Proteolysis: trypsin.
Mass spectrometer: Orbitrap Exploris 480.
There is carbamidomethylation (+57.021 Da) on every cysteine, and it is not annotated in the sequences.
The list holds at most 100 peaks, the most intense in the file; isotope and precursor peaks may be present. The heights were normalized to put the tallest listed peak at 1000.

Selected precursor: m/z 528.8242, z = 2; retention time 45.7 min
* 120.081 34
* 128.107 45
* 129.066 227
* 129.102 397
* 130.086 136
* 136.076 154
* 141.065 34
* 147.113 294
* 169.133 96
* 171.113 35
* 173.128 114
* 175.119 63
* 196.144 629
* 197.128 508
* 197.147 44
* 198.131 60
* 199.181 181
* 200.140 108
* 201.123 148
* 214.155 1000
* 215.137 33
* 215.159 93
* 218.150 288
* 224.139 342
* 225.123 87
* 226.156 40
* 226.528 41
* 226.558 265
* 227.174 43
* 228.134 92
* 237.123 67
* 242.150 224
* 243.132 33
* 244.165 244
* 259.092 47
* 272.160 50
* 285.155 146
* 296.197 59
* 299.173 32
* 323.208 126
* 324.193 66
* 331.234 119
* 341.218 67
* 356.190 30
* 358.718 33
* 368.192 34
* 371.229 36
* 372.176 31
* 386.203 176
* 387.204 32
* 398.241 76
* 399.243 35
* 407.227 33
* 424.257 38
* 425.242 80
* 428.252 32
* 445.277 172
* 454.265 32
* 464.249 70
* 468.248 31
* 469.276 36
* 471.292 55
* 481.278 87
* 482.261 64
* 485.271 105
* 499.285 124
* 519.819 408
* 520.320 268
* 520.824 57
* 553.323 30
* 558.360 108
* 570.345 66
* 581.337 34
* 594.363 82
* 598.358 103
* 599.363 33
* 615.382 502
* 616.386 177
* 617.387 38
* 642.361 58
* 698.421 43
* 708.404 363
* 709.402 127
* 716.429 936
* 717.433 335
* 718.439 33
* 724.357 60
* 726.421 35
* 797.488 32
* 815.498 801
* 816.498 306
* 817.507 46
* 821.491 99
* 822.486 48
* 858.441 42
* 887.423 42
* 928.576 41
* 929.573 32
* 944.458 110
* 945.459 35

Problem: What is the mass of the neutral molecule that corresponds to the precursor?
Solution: 1055.634 Da, calculated as (m/z − 1.00728) × 2.

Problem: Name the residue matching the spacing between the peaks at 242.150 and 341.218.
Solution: The difference is 99.068, which corresponds to valine (V), residue mass 99.068.

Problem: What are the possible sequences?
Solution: QIVTGLNIAK
Reliability: confident, 99%

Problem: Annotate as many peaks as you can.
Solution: 129.102 (y1-H2O) | 130.086 (y1-NH3) | 147.113 (y1) | 171.113 (internal GL) | 200.140 (y2-H2O) | 201.123 (y2-NH3) | 214.155 (a2) | 215.159 (a2 13C) | 218.150 (y2) | 224.139 (b2-H2O) | 225.123 (b2-NH3) | 228.134 (internal LN) | 242.150 (b2) | 272.160 (internal TGL) | 285.155 (internal GLN) | 299.173 (internal NIA) | 323.208 (b3-H2O) | 324.193 (b3-NH3) | 331.234 (y3) | 341.218 (b3) | 358.718 (y7++) | 371.229 (internal IVTG) | 386.203 (internal TGLN) | 387.204 (internal TGLN 13C) | 398.241 (internal GLNI) | 399.243 (internal GLNI 13C) | 424.257 (b4-H2O) | 425.242 (b4-NH3) | 428.252 (y4-NH3) | 445.277 (y4) | 471.292 (a5) | 481.278 (b5-H2O) | 482.261 (b5-NH3) | 499.285 (b5) | 519.819 (p-H2O++) | 520.320 (p-H2O++ 13C) | 520.824 (p-H2O++ 13C2) | 558.360 (y5) | 594.363 (b6-H2O) | 598.358 (y6-NH3) | 599.363 (y6-NH3 13C) | 615.382 (y6) | 616.386 (y6 13C) | 617.387 (y6 13C2) | 698.421 (y7-H2O) | 708.404 (b7-H2O) | 709.402 (b7-H2O 13C) | 716.429 (y7) | 717.433 (y7 13C) | 718.439 (y7 13C2) | 726.421 (b7) | 797.488 (y8-H2O) | 815.498 (y8) | 816.498 (y8 13C) | 817.507 (y8 13C2) | 821.491 (b8-H2O) | 928.576 (y9) | 929.573 (y9 13C)

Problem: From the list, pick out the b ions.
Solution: b2, b3, b5 and b7.

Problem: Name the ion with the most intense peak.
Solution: m/z 214.155 is labelled a2, which refers to the first 2 residues (QI), charge 1+, minus CO.